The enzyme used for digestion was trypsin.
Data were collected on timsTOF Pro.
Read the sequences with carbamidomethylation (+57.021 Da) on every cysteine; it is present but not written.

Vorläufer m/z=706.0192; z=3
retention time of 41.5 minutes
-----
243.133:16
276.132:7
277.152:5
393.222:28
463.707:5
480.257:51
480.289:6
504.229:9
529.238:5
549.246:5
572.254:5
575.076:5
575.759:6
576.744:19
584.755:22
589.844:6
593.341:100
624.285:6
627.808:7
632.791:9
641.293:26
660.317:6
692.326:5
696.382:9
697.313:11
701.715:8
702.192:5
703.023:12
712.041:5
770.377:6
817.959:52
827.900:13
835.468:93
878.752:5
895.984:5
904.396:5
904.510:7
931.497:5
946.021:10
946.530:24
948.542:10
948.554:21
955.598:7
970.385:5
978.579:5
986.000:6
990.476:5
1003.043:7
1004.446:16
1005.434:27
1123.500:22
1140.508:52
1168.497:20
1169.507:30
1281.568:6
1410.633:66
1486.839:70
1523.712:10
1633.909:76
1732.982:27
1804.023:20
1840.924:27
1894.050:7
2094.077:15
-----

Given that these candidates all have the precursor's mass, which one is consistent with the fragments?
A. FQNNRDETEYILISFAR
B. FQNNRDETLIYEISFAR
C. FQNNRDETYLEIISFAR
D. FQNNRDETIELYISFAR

FQNNRDETYLEIISFAR, option C.

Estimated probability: 0.99
Annotated peaks: LE internal = 243.13, b2 = 276.13, YL internal = 277.15, y3 = 393.22, y4 = 480.26, b4 = 504.23, b9-H2O^2+ = 575.76, b9^2+ = 584.76, y5 = 593.34, b10-NH3^2+ = 632.79, b10^2+ = 641.29, b5 = 660.32, b11-NH3^2+ = 697.31, y7 = 835.47, b7 = 904.40, y8 = 948.55, b8 = 1005.43, a9 = 1140.51, b9 = 1168.50, b10 = 1281.57, b11 = 1410.63, b12 = 1523.71, y15 = 1840.92